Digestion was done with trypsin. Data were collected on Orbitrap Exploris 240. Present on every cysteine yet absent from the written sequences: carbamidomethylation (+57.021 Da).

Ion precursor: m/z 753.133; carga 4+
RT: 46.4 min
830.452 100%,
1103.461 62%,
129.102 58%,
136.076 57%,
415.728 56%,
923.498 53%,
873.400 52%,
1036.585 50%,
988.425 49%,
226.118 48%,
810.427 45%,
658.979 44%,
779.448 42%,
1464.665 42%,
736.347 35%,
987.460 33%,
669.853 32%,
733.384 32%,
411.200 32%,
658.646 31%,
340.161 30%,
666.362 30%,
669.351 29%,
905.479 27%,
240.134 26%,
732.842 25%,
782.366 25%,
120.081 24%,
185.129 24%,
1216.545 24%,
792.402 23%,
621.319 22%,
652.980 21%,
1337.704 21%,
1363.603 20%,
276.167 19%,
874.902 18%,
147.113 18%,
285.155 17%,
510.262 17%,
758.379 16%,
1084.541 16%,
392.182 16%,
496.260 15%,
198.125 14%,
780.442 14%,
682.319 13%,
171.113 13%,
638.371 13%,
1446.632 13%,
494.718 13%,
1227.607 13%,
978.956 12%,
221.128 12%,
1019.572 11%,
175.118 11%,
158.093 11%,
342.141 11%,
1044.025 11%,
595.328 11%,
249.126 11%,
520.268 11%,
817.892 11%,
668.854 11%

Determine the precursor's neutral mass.
3008.503 Da = 4 × (m/z − 1.00728).

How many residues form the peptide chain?
28 residues long.

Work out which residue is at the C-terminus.
K (lysine).

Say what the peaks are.
147.113 [y1 +K], 520.268 [y5], 621.319 [y6 +T], 736.347 [y7 +D], 873.400 [y8 +H], 988.425 [y9 +N(+0.98)], 494.718 [y9++], 1103.461 [y10 +D], 1216.545 [y11 +I], 1363.603 [y12 +F], 682.319 [y12++], 1464.665 [y13 +T], 732.842 [y13++], 782.366 [y14++ +V], 817.892 [y15++ +A], 874.902 [y16++ +N], 987.460 [y18++ +PQ], 658.646 [y18+++], 1044.025 [y19++ +L], 810.427 [b8], 923.498 [b9 +I], 1036.585 [b10 +L], 129.102 [y1-H2O], 1446.632 [y13-H2O], 978.956 [y18-NH3++], 240.134 [b2-H2O], 792.402 [b8-H2O], 905.479 [b9-H2O], 1019.572 [b10-NH3], 171.113 [int. IG], 198.125 [int. PQ-CO], 226.118 [int. PQ], 285.155 [int. NAV], 340.161 [int. PQN], 411.200 [int. PQNA], 496.260 [int. PPGMI], 120.081 [F immonium], 658.979 [y18+++ isotope]

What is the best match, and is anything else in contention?
1. EKPPGMIGILPQNAVTFIDN(+0.98)HDTGSTQK | secure, 99%